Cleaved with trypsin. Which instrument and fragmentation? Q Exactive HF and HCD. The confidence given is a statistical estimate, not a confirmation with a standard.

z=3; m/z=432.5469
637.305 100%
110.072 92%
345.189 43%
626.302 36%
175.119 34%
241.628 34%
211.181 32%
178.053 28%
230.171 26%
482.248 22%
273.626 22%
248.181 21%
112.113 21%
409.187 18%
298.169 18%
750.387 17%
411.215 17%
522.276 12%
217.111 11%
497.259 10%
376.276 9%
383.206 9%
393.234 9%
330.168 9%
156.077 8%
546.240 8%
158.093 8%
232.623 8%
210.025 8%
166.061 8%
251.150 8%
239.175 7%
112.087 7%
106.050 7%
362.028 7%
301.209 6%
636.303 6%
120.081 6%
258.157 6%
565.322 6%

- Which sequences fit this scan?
  #1 [TMT6plex]-YEDIHSM[Oxidation]R (confidence 0.99)

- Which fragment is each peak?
  110.072: immonium H
112.087: immonium R-NH3
158.093: y1-NH3
175.119: y1
230.171: tag ion
241.628: y4-CH4SO^2+
251.150: int(IH)
258.157: y2-CH4SO
273.626: y4^2+
298.169: y5-CH4SO^2+
330.168: y5^2+
345.189: y3-CH4SO
393.234: b1
409.187: y3
411.215: precursor-CH4SO^3+
482.248: y4-CH4SO
522.276: b2
546.240: y4
637.305: b3
750.387: b4

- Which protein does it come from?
  TBC1 domain family member 8B (Tbc1d8b, A0A0G2K9M5), residues 761 to 768; it is shared, with other genes numbering 1.

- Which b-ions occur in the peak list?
  b1, b2, b3 and b4.

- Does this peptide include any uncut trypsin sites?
  It has none.